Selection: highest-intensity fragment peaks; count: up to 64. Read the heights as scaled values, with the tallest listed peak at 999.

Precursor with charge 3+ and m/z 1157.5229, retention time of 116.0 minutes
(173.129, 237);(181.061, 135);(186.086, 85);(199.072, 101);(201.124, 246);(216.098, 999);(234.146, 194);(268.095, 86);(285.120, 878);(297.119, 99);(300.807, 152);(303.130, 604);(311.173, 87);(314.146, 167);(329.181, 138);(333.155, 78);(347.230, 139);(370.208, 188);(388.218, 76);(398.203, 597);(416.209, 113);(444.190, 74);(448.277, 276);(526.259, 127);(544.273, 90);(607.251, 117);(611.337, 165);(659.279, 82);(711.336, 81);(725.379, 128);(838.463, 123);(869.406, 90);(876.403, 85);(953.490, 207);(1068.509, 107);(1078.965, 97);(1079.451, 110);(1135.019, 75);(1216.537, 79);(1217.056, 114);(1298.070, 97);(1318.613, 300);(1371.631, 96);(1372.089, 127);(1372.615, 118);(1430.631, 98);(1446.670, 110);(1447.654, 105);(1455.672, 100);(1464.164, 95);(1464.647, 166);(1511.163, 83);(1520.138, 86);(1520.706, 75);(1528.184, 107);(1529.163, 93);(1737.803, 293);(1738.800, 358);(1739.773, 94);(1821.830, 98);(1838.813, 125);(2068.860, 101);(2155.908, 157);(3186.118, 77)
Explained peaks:
173.129  int SI-CO
186.086  int QG
199.072  b2-NH3
201.124  int SI
216.098  b2
234.146  y2
285.120  b3-H2O
303.130  b3
311.173  int QSI-H2O
314.146  int QGQ
329.181  int QSI
333.155  int GQF
347.230  y3
388.218  a4
398.203  b4-H2O
416.209  b4
448.277  y4
526.259  b5-H2O
544.273  b5
611.337  y5
711.336  b7-H2O
725.379  y6
838.463  y7
869.406  y14++
953.490  y8
1068.509  y9
1135.019  y19++
1216.537  y20++
1298.070  y21++
1318.613  y11
1371.631  y22++
1430.631  b24++
1446.670  y12
1464.164  y24++
1528.184  y25++
1737.803  y14
1738.800  y14 isotope
1821.830  y15-NH3
2155.908  y18
Rank 1: SQSIQGQFYYISDDTPH(cam)QSYDDLNYTLSK
How sure: 75%
Lower-ranked matches: -

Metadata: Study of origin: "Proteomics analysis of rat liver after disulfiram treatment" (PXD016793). Source organism: Rattus norvegicus. Conditions of this sample: strain: Sprague-Dawley; material: liver; treatment: none (standard diet alone); dose: 0 mg/kg body weight; medium: standard diet; time: 12 weeks. Cleaved with trypsin. Acquired on Q Exactive with HCD.